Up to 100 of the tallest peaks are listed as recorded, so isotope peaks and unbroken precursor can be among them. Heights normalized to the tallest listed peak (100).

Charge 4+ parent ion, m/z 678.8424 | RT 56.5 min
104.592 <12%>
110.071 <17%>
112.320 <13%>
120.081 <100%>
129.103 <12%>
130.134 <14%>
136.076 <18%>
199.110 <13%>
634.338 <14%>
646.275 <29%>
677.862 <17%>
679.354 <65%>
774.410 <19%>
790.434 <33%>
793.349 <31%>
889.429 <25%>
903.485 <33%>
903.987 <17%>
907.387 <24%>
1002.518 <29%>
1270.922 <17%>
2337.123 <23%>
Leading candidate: ERDSASFNPELLTHILDGSPEKTR
Certainty: 90%
Not ruled out: none close
Modifications: none
Molecular formula: C116H186N34O41
Precursor mass error: -4.0 ppm
From protein: Peroxisomal acyl-coenzyme A oxidase 1 (ACOX1, Q15067)
Organism: Homo sapiens
Annotation: immonium F = 120.081, y16++ = 903.485, y14++ = 790.434, b7 = 793.349, b6 = 646.275, y9 = 1002.518, y8 = 889.429, b8 = 907.387, y7 = 774.410, immonium H = 110.071, y16++ iso1 = 903.987

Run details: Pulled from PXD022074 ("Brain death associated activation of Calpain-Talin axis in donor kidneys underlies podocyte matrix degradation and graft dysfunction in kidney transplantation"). Sample organism: Homo sapiens. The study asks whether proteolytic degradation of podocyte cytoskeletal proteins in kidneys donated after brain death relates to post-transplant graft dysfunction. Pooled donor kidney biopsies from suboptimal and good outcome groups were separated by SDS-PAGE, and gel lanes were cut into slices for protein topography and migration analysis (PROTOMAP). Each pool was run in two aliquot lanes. Conditions of this sample: run type: fraction series; material: kidney cortex biopsy, pooled; fraction: gel slice 14. The proteins had been digested by trypsin. Acquired on Q Exactive HF.